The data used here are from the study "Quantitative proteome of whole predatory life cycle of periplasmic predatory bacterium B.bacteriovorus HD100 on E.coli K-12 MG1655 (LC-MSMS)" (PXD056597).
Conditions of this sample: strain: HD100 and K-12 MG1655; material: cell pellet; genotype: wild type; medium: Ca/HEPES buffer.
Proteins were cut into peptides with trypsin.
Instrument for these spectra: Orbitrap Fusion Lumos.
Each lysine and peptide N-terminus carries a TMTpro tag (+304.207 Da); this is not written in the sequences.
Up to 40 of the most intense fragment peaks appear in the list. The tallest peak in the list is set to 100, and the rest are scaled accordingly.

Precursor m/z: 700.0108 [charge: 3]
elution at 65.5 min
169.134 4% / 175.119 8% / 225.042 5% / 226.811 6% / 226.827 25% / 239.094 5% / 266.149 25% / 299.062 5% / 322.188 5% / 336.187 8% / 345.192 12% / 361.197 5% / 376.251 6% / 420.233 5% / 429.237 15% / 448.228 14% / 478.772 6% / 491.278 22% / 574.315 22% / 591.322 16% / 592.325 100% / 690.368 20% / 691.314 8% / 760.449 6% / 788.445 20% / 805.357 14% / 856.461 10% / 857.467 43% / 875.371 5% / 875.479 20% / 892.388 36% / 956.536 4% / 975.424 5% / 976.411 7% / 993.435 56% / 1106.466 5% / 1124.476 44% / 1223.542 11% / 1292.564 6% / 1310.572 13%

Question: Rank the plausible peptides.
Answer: ADTPVSVMTSNNESWR
Posterior probability: 99%

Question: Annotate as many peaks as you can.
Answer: 175.119: y1, 361.197: y2, 448.228: y3, 691.314: y5, 805.357: y6, 892.388: y7, 993.435: y8, 1124.476: y9, 1223.542: y10, 1310.572: y11, 376.251: b1, 491.278: b2, 592.325: b3, 788.445: b5, 875.479: b6, 975.424: y8-18, 976.411: y8-17, 1106.466: y9-18, 1292.564: y11-18, 574.315: b3-18, 857.467: b6-18, 956.536: b7-18, 760.449: a5

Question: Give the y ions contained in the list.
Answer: y1, y2, y3, y5, y6, y7, y8, y9, y10 and y11.

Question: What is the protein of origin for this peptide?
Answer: Phospholipase D family protein (Bd1516, Q6MMV7), residues 130 to 145.

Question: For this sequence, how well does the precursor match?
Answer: The m/z should be 700.0113 in theory, so the error is -0.8 ppm.

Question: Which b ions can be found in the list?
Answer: b1, b2, b3, b5 and b6.